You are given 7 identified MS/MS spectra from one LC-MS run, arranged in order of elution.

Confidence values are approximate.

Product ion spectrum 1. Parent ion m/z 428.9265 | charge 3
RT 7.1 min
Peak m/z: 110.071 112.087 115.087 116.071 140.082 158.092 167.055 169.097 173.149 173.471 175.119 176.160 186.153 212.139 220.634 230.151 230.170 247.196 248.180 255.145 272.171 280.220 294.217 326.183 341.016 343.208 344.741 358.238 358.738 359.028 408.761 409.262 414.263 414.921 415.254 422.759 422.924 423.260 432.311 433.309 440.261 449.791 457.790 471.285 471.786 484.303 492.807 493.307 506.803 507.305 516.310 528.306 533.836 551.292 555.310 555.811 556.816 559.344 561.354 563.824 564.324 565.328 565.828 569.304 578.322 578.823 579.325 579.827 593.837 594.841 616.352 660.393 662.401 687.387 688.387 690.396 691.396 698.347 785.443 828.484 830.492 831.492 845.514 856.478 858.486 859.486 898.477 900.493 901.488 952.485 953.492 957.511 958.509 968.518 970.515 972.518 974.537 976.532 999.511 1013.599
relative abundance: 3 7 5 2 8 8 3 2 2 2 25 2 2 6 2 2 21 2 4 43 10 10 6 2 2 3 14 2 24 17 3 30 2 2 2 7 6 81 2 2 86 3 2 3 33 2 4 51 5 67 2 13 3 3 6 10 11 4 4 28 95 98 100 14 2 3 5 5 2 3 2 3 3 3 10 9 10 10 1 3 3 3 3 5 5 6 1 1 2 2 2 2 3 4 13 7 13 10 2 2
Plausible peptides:
* [+229.1629]-K[+229.1629]EEPAPR (99%)
Chemical formula: C51[13C]8H99N13[15N]2O16
Taxon: Chaetomium thermophilum
Measured neutral mass: 1283.758 Da
Residues the ladder does not order: none
Fragment annotation:
440.261  y4
423.260  b3++
507.305  b5++
255.145  y2-NH3
471.786  b4++
175.119  y1
358.738  b2++
230.170  whole tag
569.304  y5
272.171  y2
698.347  y6
158.092  y1-NH3
112.087  immonium R-NH3
422.924  prec-H2O+++
294.217  b1++
551.292  y5-H2O
343.208  y3
845.514  b3
828.484  b3-NH3
220.634  y4++
326.183  y3-NH3
1013.599  b5

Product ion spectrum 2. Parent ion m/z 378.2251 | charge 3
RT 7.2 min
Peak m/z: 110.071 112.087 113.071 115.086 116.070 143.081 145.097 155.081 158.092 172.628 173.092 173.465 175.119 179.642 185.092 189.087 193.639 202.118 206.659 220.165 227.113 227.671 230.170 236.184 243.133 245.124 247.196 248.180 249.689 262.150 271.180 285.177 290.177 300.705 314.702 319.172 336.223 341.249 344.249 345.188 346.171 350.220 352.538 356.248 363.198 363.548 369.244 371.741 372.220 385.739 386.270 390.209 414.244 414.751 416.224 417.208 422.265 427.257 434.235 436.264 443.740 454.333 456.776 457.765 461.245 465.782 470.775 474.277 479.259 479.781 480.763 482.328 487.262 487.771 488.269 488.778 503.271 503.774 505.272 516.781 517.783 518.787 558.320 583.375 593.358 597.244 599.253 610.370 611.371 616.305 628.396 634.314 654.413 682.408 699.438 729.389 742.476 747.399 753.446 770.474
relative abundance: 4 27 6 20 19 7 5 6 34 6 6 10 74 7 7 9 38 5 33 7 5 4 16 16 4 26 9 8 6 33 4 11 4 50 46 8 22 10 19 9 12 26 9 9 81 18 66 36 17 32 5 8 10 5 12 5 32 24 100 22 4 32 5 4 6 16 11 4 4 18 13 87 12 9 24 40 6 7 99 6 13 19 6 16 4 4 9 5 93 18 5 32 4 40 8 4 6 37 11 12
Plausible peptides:
* [+229.1629]-RLEAATSR (99%)
Chemical formula: C44[13C]4H86N15[15N]O15
Taxon: Chaetomium thermophilum
Measured neutral mass: 1131.653 Da
Residues the ladder does not order: none
Fragment annotation:
434.235  y4
505.272  y5
611.371  b3-NH3
482.328  b2-NH3
363.198  y3
175.119  y1
314.702  b3++
682.408  b4-NH3
193.639  b1++
747.399  y7
158.092  y1-NH3
262.150  y2
385.739  b5++
634.314  y6
112.087  immonium R-NH3
350.220  b4++
245.124  y2-NH3
427.257  b6-H2O++
436.264  b6++
115.086  int(AA-CO)
479.781  b7++
616.305  y6-H2O
372.220  prec-H2O+++
230.170  whole tag
770.474  b5
487.262  y5-H2O
346.171  y3-NH3
416.224  y4-H2O
753.446  b5-NH3
470.775  b7-H2O++
189.087  int(TS)
345.188  y3-H2O
699.438  b4
143.081  int(AA)
742.476  a5
173.092  int(AT)
155.081  int(AT-H2O)
628.396  b3
417.208  y4-NH3
386.270  b1
145.097  int(AT-CO)
729.389  y7-H2O
243.133  int(LE)

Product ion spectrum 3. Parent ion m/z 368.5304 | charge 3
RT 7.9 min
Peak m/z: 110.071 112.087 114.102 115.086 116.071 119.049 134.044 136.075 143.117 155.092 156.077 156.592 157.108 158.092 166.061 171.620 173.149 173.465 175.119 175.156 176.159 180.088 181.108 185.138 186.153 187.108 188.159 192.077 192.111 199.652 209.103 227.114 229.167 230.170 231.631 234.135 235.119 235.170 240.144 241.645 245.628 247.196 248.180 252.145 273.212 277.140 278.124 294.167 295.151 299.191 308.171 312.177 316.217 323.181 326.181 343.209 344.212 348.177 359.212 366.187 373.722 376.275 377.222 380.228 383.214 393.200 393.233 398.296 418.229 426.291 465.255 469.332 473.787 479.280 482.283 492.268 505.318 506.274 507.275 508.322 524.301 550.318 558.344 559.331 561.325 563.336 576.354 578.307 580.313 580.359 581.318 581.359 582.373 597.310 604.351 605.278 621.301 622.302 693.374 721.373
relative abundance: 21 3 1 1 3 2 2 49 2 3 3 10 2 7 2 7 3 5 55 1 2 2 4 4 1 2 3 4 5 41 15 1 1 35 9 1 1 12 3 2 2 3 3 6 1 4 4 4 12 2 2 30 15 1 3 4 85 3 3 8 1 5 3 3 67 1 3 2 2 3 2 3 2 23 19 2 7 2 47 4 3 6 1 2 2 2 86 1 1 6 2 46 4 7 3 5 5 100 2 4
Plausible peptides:
* [+229.1629]-NYDVAHR (99%)
Chemical formula: C45[13C]4H75N14[15N]O14
Taxon: Chaetomium thermophilum
Measured neutral mass: 1102.569 Da
Residues the ladder does not order: none
Fragment annotation:
622.302  b3
344.212  b1
383.214  y3
175.119  y1
136.075  immonium Y
507.275  b2
230.170  whole tag
312.177  y2
479.280  a2
110.071  immonium H
482.283  y4
316.217  a1
209.103  int(AH)
295.151  y2-NH3
156.592  y2++
366.187  y3-NH3
158.092  y1-NH3
597.310  y5
605.278  b3-NH3
192.111  y3++
721.373  b4
181.108  int(AH-CO)
294.167  y2-H2O
112.087  immonium R-NH3
308.171  int(VAH)
241.645  y4++
465.255  y4-NH3
157.108  y1-H2O
693.374  a4

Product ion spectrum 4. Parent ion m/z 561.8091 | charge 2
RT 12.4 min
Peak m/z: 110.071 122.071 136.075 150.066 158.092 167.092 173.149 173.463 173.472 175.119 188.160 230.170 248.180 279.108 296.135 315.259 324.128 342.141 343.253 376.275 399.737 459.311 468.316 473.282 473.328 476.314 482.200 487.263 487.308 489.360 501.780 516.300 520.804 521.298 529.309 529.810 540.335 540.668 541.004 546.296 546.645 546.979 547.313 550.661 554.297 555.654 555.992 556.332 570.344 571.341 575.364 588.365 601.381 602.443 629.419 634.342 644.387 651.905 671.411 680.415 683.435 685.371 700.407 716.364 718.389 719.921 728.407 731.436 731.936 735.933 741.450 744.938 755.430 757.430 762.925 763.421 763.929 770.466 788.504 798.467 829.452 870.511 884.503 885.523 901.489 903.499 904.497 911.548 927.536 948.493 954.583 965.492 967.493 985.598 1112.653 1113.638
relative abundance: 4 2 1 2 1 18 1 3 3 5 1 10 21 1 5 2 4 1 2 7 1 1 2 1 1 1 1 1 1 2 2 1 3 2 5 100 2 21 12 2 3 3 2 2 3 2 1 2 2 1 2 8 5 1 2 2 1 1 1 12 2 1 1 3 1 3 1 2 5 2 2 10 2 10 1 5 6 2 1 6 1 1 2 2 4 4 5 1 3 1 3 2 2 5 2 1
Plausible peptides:
* [+229.1629]-LGSM[+15.9949]ISNR (90%)
Chemical formula: C43[13C]4H84N13[15N]O15S
Taxon: Chaetomium thermophilum
Measured neutral mass: 1121.604 Da
Residues the ladder does not order: G2-S3, I5-N7
Fragment annotation:
529.810  prec-CH4SO++
230.170  whole tag
175.119  y1
716.364  y7-CH4SO
634.342  b4
343.253  b1
884.503  b7-CH4SO
315.259  a1
570.344  b4-CH4SO
459.311  a3
948.493  b7
487.308  b3
158.092  y1-NH3

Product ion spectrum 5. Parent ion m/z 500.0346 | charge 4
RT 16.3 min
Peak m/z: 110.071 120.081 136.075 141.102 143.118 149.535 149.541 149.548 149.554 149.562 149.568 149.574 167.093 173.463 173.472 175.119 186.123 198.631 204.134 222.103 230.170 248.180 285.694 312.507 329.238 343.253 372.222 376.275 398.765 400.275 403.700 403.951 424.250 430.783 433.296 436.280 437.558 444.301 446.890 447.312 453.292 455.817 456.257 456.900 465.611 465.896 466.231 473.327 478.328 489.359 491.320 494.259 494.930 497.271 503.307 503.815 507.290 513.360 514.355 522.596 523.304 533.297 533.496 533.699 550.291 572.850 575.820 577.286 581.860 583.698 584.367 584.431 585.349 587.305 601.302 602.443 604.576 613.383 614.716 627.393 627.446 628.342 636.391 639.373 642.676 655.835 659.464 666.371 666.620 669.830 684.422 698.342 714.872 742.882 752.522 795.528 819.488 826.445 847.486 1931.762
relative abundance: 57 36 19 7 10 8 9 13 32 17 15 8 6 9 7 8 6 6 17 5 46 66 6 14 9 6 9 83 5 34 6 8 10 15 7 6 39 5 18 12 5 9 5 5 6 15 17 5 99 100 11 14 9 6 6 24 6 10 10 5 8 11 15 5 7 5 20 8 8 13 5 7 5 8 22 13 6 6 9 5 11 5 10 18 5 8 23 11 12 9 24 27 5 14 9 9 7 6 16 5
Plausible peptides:
* [+229.1629]-VAIGGGYHGC[+57.0215]HGILK[+229.1629] (99%)
Chemical formula: C84[13C]8H147N23[15N]2O22S
Taxon: Chaetomium thermophilum
Measured neutral mass: 1996.109 Da
Residues the ladder does not order: G9-C10
Fragment annotation:
489.359  y2
376.275  y1
110.071  immonium H
230.170  whole tag
400.275  b2
698.342  b12++
684.422  b6
659.464  y4
601.302  b10++
575.820  y8++
136.075  immonium Y
446.890  b11+++
466.231  b12+++ isotope
847.486  b7
465.896  b12+++
742.882  y12++
602.443  y3
666.371  prec+++
513.360  b3
669.830  b11++
329.238  b1
584.431  y3-H2O
819.488  a7
507.290  y7++
398.765  y5++

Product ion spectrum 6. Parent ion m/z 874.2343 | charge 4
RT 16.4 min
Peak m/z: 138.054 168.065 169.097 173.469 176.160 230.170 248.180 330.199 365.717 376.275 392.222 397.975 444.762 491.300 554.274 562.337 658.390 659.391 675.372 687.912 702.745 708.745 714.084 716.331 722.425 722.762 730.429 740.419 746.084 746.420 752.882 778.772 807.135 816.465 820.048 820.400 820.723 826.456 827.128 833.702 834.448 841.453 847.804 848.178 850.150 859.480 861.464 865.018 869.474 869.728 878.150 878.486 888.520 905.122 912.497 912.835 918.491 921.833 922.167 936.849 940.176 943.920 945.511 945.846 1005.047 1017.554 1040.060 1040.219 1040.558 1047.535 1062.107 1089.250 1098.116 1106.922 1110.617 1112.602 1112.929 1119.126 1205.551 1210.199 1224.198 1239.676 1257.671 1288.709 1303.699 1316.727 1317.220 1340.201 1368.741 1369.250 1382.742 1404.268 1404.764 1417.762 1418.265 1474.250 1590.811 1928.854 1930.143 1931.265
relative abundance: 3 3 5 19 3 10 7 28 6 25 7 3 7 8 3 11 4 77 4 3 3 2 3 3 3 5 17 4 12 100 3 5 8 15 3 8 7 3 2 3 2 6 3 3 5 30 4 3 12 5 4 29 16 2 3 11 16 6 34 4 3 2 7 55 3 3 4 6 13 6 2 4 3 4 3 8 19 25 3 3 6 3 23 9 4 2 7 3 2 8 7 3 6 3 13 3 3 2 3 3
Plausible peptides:
* [+229.1629]-GK[+229.1629]EDEK[+229.1629]PTRPPAQDPLEGMAPADK[+229.1629] (99%)
Chemical formula: C141[13C]16H257N35[15N]4O47S
Taxon: Chaetomium thermophilum
Measured neutral mass: 3492.908 Da
Residues the ladder does not order: G1-D4, P7-R9, P10-D14
Fragment annotation:
746.420  b14+++
659.391  y4
945.846  b20+++
922.167  b19+++
859.480  b17+++
878.486  b18+++
330.199  y4++
1119.126  b14++
376.275  y1
1257.671  y10
730.429  y5
888.520  b4
918.491  y7
816.465  b16+++
1418.265  b20++
1040.558  b23+++ isotope
869.474  y20+++
562.337  y3
230.170  whole tag
1288.709  b17++
491.300  y2
1317.220  b18++
444.762  b4++
1382.742  b19++
1040.219  b23+++
1047.535  y8
1224.198  b16++
365.717  y5++
869.728  prec-H2O++++
169.097  int(PA)
778.772  b15+++
861.464  y6
1303.699  y20++
1017.554  b5
826.456  y19+++
865.018  b9++
687.912  b6++
1110.617  b14-NH3++

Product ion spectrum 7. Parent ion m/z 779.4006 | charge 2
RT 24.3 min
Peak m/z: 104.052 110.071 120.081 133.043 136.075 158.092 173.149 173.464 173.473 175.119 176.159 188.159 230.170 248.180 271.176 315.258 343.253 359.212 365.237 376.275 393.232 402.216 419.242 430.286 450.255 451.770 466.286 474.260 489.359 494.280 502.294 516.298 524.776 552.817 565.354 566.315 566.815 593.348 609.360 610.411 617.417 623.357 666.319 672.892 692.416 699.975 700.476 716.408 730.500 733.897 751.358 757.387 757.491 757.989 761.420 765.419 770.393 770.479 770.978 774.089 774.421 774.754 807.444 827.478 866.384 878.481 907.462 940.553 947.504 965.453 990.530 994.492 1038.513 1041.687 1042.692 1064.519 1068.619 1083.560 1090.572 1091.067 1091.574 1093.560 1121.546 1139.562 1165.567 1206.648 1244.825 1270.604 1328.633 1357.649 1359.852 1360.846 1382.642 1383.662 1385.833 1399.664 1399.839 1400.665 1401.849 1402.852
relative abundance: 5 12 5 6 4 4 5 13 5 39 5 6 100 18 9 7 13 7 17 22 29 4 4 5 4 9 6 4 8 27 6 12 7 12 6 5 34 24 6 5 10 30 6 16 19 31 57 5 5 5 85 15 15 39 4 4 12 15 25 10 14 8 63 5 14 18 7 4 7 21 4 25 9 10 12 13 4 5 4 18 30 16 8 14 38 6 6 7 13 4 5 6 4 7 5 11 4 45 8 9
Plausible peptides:
* [+229.1629]-YTVVDAC[+57.0215]TMLR (99%)
Chemical formula: C64[13C]4H113N16[15N]O20S2
Taxon: Chaetomium thermophilum
Measured neutral mass: 1556.787 Da
Residues the ladder does not order: none
Fragment annotation:
230.170  whole tag
751.358  y6
807.444  b5
175.119  y1
1165.567  y10
393.232  b1
494.280  b2
593.348  b3
965.453  y8
692.416  b4
878.481  b6
365.237  a1
1139.562  b8
866.384  y7
1064.519  y9
770.393  prec-H2O++
1038.513  b7
271.176  y2-NH3
1121.546  b8-H2O
1270.604  b9
565.354  a3
466.286  a2
133.043  immonium C(cam)
104.052  immonium M
402.216  y3-NH3
158.092  y1-NH3
136.075  immonium Y
419.242  y3
Apparently also in the isolation window: [+229.1629]-EK[+229.1629]GETELVSQLNTFER (3+), giving y5 666.319, y7 907.462, y8 994.492, y9 1093.560, y10 1206.648

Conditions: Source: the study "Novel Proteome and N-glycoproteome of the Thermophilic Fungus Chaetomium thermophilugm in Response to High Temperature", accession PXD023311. Sample: Thermochaetoides thermophila. The study asks how the thermophilic fungus Chaetomium thermophilum adapts to high temperature. Mycelia grown for 3 days at the minimum, optimum and maximum growth temperatures (30, 50 and 55 °C) were compared by TMT-labelled quantitative proteomics and HILIC-enriched N-glycoproteomics. Digestion: trypsin. These are HCD spectra acquired on Q Exactive Plus.